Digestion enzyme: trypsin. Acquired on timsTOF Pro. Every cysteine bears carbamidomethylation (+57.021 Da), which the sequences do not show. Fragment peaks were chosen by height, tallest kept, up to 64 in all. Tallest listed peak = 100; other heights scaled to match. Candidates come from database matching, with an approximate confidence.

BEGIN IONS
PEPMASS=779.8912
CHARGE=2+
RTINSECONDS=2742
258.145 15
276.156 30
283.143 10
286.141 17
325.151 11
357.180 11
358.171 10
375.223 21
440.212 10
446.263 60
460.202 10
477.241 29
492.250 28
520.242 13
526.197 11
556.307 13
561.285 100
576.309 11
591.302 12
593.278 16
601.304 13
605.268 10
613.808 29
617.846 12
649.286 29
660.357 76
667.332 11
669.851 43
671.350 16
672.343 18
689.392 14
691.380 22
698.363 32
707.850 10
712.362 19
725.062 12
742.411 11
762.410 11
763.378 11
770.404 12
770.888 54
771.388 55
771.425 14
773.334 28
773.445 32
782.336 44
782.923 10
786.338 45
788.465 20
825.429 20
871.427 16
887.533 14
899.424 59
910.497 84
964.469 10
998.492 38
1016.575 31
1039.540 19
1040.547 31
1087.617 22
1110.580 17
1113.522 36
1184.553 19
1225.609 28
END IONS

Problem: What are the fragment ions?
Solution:
276.16  y2
375.22  y3
446.26  y4
561.29  y5
660.36  y6
773.45  y7
910.50  y8
1039.54  y9
1110.58  y10
1225.61  y11
669.85  y12²⁺
698.36  y13²⁺
520.24  b5
649.29  b6
786.34  b7
899.42  b8
998.49  b9
1113.52  b10
1184.55  b11
258.15  y2-H2O
871.43  a8
770.89  precursor-H2O²⁺
771.39  precursor-NH3²⁺
286.14  int(GID)
357.18  int(GIDA)

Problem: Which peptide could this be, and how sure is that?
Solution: YGIDAEHIVN[+0.9840]AVEK (almost certain, 99%)

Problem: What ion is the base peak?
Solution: Identity of m/z 561.285: y5 - the last 5 residues (NAVEK), charge 1+.

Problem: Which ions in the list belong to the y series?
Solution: y2, y3, y4, y5, y6, y7, y8, y9, y10, y11, y12 and y13.

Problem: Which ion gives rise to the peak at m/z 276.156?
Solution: m/z 276.156 corresponds to y2, i.e. the last 2 residues (EK), charge 1+.